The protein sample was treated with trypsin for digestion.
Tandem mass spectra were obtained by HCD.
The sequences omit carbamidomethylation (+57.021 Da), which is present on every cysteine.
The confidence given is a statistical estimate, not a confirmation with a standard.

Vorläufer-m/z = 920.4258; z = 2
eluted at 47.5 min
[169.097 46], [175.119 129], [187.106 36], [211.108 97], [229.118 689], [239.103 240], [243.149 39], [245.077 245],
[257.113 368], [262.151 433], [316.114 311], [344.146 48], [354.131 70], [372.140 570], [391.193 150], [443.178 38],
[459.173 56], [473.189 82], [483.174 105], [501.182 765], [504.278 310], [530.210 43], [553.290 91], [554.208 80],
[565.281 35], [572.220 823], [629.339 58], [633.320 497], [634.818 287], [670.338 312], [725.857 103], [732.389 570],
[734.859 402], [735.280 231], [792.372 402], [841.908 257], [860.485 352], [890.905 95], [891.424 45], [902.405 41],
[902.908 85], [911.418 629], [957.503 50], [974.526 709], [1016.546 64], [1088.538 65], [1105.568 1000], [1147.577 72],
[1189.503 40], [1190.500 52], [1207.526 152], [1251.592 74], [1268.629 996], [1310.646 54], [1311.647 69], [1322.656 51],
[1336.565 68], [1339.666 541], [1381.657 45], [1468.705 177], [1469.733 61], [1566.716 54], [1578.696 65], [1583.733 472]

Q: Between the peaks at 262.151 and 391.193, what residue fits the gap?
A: The difference is 129.042, which corresponds to glutamate (E), residue mass 129.043.

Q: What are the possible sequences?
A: [+42.0106]-DVDEAYMNKVELESR (99%)

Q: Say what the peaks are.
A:
* 1105.568 = y9
* 1268.629 = y10
* 572.220 = b5
* 501.182 = b4
* 974.526 = y8
* 229.118 = a2
* 911.418 = parent-H2O 2+
* 372.140 = b3
* 732.389 = y6
* 1339.666 = y11
* 633.320 = y5
* 1583.733 = y13
* 262.151 = y2
* 792.372 = y13 2+
* 734.859 = y12 2+
* 257.113 = b2
* 860.485 = y7
* 670.338 = y11 2+
* 316.114 = internal-DEA
* 504.278 = y4
* 634.818 = y10 2+
* 841.908 = y14 2+
* 245.077 = internal-DE
* 239.103 = b2-H2O
* 735.280 = b6
* 1468.705 = y12
* 1207.526 = b10
* 391.193 = y3
* 175.119 = y1
* 483.174 = b4-H2O
* 725.857 = y12-H2O 2+
* 553.290 = y9 2+
* 473.189 = a4
* 554.208 = b5-H2O
* 1251.592 = y10-NH3
* 354.131 = b3-H2O
* 1336.565 = b11
* 1088.538 = y9-NH3
* 1578.696 = b13
* 1566.716 = y13-NH3
* 1190.500 = b10-NH3
* 957.503 = y8-NH3
* 344.146 = a3

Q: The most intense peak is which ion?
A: That peak, m/z 1105.568, is y9: the last 9 residues (MNKVELESR), charge 1+.

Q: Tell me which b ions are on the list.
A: b2, b3, b4, b5, b6, b10, b11 and b13.

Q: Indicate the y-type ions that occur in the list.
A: y1, y2, y3, y4, y5, y6, y7, y8, y9, y10, y11, y12, y13 and y14.

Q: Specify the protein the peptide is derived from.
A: Keratin, type II cytoskeletal 8 (KRT8, P05787), residues 199 to 213.